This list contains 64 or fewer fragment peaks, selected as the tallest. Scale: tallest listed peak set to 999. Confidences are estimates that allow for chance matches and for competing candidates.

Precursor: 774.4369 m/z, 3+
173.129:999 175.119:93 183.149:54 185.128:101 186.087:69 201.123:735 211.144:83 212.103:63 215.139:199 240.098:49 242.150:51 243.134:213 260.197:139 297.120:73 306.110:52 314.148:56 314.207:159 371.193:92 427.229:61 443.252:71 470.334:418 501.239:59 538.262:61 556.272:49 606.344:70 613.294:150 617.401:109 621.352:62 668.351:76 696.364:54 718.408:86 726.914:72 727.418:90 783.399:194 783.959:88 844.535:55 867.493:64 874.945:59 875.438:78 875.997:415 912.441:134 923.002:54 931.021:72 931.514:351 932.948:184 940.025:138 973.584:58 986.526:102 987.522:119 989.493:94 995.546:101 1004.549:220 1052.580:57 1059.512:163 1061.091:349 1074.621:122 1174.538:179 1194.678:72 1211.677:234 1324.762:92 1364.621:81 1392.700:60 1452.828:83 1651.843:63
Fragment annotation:
- y2 +IK, 260.197
- y4 +PI, 470.334
- y5 +F, 617.401
- y7 +NI, 844.535
- y9 +TE, 1074.621
- y10 +H, 1211.677
- y10^2+, 606.344
- y11 +I, 1324.762
- y12 +Q, 1452.828
- y12^2+, 726.914
- y15^2+ +GQI, 875.997
- y16^2+ +Q, 940.025
- y17^2+ +E, 1004.549
- y18^2+ +L, 1061.091
- b2 +TV, 201.123
- b3 +L, 314.207
- b4 +E, 443.252
- y12-NH3^2+, 718.408
- y16-H2O^2+, 931.021
- y16-NH3^2+, 931.514
- y17-H2O^2+, 995.546
- y18-NH3^2+, 1052.580
- a2, 173.129
- int PI-CO, 183.149
- int QG, 186.087
- int PI, 211.144
- int LE-CO, 215.139
- int QI, 242.150
- int LE, 243.134
- int QGQ, 314.148
- int LEQ, 371.193
- int QGQI, 427.229
- y12^2+ isotope, 727.418
Ranked matches: {"TVLEQGQIQIHTENIFPIIK": 0.99}
Mods: none | Elemental formula: C106H173N27O31 | Error: +4.2 ppm | Observed mass: 2320.289 Da | Order not shown by the fragments: T1-V2, G6-I8, T12-E13, N14-I15, P17-I18, I19-K20

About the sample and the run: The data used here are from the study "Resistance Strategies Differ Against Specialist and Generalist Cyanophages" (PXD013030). Sample conditions: organism: Synechococcus; treatment: cyanophage infection. Digestion was done with trypsin. The fragmentation method was HCD, and the measurements were made on Q Exactive.